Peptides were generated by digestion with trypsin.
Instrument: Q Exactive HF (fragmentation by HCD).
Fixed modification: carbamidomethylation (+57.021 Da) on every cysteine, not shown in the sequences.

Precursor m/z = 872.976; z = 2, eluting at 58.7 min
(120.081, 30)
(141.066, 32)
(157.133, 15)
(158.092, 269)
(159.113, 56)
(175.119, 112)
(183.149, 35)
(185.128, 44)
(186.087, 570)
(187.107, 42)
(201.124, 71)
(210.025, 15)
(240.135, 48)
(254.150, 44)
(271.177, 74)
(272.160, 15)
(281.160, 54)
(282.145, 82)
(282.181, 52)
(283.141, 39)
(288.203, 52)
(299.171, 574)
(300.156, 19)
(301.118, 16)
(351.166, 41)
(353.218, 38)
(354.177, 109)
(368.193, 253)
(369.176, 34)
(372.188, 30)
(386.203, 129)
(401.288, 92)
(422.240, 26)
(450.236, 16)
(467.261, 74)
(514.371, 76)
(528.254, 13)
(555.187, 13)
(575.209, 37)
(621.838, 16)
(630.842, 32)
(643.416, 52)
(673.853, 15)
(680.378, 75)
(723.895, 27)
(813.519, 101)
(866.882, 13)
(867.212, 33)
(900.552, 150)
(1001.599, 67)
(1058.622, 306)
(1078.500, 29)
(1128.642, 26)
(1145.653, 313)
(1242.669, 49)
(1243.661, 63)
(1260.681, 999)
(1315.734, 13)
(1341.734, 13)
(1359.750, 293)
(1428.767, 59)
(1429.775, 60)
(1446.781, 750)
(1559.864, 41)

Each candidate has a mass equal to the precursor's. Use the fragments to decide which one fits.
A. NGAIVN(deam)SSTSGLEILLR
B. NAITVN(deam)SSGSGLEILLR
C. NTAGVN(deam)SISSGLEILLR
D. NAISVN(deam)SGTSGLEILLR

Candidate D. Matched b and y ion counts: 8 for A, 12 for B, 7 for C and 20 for D.

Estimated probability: 99%
Annotated peaks: 157.133 is internal AI-CO, 158.092 is a2, 159.113 is internal SV-CO, 175.119 is y1, 185.128 is internal AI, 186.087 is b2, 187.107 is internal SV, 201.124 is internal IS, 254.150 is internal AIS-H2O, 271.177 is a3, 272.160 is internal AIS, 281.160 is b3-H2O, 282.145 is b3-NH3, 288.203 is y2, 299.171 is b3, 300.156 is internal GLE, 368.193 is b4-H2O, 369.176 is b4-NH3, 386.203 is b4, 401.288 is y3, 467.261 is b5-H2O, 514.371 is y4, 621.838 is y12-H2O++, 630.842 is y12++, 643.416 is y5, 680.378 is y13++, 723.895 is y14++, 813.519 is y7, 900.552 is y8, 1001.599 is y9, 1058.622 is y10, 1145.653 is y11, 1242.669 is y12-H2O, 1243.661 is y12-NH3, 1260.681 is y12, 1341.734 is y13-H2O, 1359.750 is y13, 1428.767 is y14-H2O, 1429.775 is y14-H2O isotope, 1446.781 is y14, 1559.864 is y15